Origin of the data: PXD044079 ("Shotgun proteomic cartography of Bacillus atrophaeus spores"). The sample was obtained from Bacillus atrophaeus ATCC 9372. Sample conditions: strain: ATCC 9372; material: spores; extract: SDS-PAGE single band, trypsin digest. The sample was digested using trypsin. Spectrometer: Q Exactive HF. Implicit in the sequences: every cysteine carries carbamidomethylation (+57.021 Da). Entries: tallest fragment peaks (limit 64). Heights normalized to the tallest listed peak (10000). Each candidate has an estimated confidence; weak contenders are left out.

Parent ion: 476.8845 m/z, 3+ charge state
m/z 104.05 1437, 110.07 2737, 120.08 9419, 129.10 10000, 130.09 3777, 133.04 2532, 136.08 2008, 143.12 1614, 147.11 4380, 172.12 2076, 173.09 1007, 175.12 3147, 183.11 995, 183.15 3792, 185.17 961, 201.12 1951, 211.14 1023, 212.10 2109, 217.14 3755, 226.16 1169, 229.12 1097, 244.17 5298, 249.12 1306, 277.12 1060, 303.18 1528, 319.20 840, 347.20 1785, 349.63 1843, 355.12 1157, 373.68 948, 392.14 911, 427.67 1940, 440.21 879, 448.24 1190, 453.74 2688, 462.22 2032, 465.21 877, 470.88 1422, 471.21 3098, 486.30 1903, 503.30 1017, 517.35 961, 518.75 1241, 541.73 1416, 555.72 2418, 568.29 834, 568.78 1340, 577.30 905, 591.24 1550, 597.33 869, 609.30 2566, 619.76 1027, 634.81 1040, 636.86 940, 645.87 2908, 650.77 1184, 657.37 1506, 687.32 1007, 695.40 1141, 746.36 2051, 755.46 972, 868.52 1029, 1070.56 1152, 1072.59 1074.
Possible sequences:
1. CDVIAEGVVEATK plus a calcium ion in place of two protons (+37.947 Da), site not determined, probability 0.90
Protein match: Succinate--CoA ligase [ADP-forming] subunit beta (sucC, A0ABN3Z9V8); Residues: 325-337; Organism: Bacillus atrophaeus; Precursor neutral mass: 1427.632 Da
What each peak is:
ion	m/z
y1-H2O	129.10
y1-NH3	130.09
a1	133.04
y1	147.11
y3	319.20
y4	448.24
y9-H2O^2	462.22
precursor-H2O^3	470.88
y9^2	471.21
y10-H2O^2	518.75
y11-H2O^2	568.29
y11-NH3^2	568.78
y11^2	577.30
y12^2	634.81